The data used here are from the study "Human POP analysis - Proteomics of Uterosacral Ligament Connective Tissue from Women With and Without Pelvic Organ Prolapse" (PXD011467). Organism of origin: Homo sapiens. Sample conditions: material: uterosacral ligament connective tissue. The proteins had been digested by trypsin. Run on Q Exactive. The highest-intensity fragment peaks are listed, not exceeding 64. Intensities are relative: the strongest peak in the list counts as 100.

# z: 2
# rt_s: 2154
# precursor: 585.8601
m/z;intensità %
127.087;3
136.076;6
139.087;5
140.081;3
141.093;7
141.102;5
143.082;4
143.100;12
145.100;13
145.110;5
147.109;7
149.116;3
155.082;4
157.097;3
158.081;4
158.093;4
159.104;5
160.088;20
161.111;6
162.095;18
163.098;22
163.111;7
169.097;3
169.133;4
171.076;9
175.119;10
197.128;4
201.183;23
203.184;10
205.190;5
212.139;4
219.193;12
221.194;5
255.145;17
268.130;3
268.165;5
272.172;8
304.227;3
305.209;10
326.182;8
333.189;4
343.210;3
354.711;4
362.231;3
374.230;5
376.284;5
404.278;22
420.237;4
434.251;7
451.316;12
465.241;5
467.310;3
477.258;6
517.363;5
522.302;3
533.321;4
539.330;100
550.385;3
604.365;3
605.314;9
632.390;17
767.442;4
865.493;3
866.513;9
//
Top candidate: (itraq8)-VIDPVAPR (prob. 99%)
Monoisotopic mass: 1169.7075 Da | Share of listed intensity explained: 39% | Protein match: Bifunctional glutamate/proline--tRNA ligase (EPRS1, P07814) | Protein positions: 499-506 | Protein's organism: Homo sapiens | Measured neutral mass: 1169.706 Da
Fragment assignments:
158.093: y1-NH3
175.119: y1
255.145: y2-NH3
268.165: int(PVA)
272.172: y2
326.182: y3-NH3
343.210: y3
376.284: a1
404.278: b1
517.363: b2
522.302: y5-NH3
539.330: y5
632.390: b3
767.442: y7